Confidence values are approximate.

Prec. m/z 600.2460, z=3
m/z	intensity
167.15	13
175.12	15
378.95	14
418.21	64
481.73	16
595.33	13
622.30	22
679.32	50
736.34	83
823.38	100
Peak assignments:
175.12,y(1)
418.21,y(4)
622.30,y(6)
679.32,y(7)
736.34,y(8)
823.38,y(9)
Proposed peptide: SGNNEGDSSQSGGGFGGER
Probability: 90%
Modifications: none
Elemental formula: C68H103N25O33
Monoisotopic mass: 1797.7150 Da
Error: +0.6 ppm
Matched intensity: 86%
Backbone bonds with an ion: 6 of 18
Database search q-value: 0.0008
From protein: Hyaluronan/mRNA-binding protein domain-containing protein (BV898_13592, A0A1W0WAC0)
Residues: 175-193
Species: Hypsibius exemplaris
Neutral mass: 1797.716 Da
Stretches of unproven order: S1-Q10, G14-F15, G16-E18

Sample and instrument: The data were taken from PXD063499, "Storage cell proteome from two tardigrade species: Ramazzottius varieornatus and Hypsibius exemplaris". Species listed for the study: Ramazzottius varieornatus and Hypsibius exemplaris. Two tardigrade species with different desiccation tolerance were compared by proteomics of their isolated storage cells, aiming to identify protein differences that could explain the tolerance disparity. Storage cells were isolated from starved adult animals of each species. Sample conditions: material: storage cells; treatment: starved 48 h. Digestion of the proteins employed trypsin. These are HCD spectra acquired on Orbitrap Exploris 480.